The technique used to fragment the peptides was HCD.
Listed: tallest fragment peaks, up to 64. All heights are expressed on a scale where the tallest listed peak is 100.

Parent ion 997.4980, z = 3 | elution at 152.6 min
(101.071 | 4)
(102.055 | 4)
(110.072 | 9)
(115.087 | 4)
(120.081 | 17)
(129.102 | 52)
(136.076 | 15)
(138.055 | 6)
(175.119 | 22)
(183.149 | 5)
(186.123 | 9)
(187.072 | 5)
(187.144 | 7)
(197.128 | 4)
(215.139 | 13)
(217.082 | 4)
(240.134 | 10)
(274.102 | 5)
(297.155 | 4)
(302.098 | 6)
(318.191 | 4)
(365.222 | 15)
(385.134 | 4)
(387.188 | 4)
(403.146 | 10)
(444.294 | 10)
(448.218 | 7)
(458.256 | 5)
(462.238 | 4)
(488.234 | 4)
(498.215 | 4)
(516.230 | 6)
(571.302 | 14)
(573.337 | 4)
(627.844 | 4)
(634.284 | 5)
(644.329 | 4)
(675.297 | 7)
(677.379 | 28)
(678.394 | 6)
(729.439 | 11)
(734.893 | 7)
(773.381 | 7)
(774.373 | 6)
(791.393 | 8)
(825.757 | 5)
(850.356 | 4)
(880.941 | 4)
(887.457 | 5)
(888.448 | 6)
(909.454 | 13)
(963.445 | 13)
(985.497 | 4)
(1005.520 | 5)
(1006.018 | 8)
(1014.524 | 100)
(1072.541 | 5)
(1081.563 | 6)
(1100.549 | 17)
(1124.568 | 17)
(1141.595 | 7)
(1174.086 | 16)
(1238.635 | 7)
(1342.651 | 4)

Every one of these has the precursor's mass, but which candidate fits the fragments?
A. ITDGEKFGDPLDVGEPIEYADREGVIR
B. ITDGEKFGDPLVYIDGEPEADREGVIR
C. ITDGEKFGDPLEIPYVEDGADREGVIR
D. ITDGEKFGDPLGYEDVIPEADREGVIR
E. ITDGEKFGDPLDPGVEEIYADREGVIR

Best fit: D

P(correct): 99%
What each peak is:
102.055	imm(E)
120.081	imm(F)
136.076	imm(Y)
175.119	y(1)
187.072	internal GE
187.144	a(2)
197.128	b(2)-H2O
215.139	b(2)
217.082	internal TD
274.102	internal TDG
302.098	internal DGE
365.222	y(6)++
387.188	b(4)
403.146	internal TDGE
444.294	y(4)
448.218	internal KFGD
458.256	y(8)++
462.238	internal GEKF
488.234	a(5)
498.215	b(5)-H2O
516.230	b(5)
571.302	y(10)++
573.337	y(5)
627.844	y(11)++
644.329	b(6)
675.297	internal PLGYED
677.379	y(12)++
729.439	y(6)
734.893	y(13)++
773.381	b(7)-H2O
774.373	b(7)-NH3
791.393	b(7)
880.941	y(15)++
909.454	y(16)++
963.445	b(9)
1005.520	y(18)-H2O++
1006.018	y(18)-NH3++
1014.524	y(18)++
1100.549	y(20)++
1124.568	y(10)-NH3
1141.595	y(10)
1174.086	y(21)++